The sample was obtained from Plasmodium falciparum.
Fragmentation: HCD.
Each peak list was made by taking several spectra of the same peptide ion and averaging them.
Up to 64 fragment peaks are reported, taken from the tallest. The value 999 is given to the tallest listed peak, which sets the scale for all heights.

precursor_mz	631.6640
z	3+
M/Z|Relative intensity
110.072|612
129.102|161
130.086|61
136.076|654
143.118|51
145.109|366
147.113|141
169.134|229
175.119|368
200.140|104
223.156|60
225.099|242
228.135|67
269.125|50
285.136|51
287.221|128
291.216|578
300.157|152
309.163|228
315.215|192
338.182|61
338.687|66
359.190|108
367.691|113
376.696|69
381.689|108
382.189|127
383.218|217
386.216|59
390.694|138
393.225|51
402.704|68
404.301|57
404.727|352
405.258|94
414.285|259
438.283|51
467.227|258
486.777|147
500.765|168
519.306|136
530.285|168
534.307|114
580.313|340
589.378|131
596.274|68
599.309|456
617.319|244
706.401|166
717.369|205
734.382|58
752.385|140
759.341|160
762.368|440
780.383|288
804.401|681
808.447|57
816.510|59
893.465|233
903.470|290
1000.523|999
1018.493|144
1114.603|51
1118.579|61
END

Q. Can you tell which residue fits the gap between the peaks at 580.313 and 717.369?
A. With a residue mass of 137.059, histidine (H) matches the gap of 137.056.

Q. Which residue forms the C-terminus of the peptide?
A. Arginine (R)

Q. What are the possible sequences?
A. [iTRAQ4plex]-THFSYLPVSHIYER
Probability correct: 99%
Runners-up: nothing close

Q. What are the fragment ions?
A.
110.072 immonium H
136.076 immonium Y
145.109 tag ion
175.119 y1
225.099 SH internal
285.136 HF internal
300.157 b4-H2O++
309.163 b4++
338.182 SHI internal
359.190 y5++
381.689 b5-H2O++
383.218 b2
390.694 b5++
402.704 y6++
467.227 y3
500.765 y8++
530.285 b3
534.307 PVSHI internal
580.313 y4
599.309 b4-H2O
617.319 b4
717.369 y5
752.385 a5
762.368 b5-H2O
780.383 b5
804.401 y6
893.465 b6
903.470 y7
1000.523 y8

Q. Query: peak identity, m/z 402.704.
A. The ion y6++ gives the peak at m/z 402.704; it corresponds to the last 6 residues (SHIYER), charge 2+.

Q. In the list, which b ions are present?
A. b2, b3, b4, b5 and b6.

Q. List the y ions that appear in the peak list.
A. y1, y3, y4, y5, y6, y7 and y8.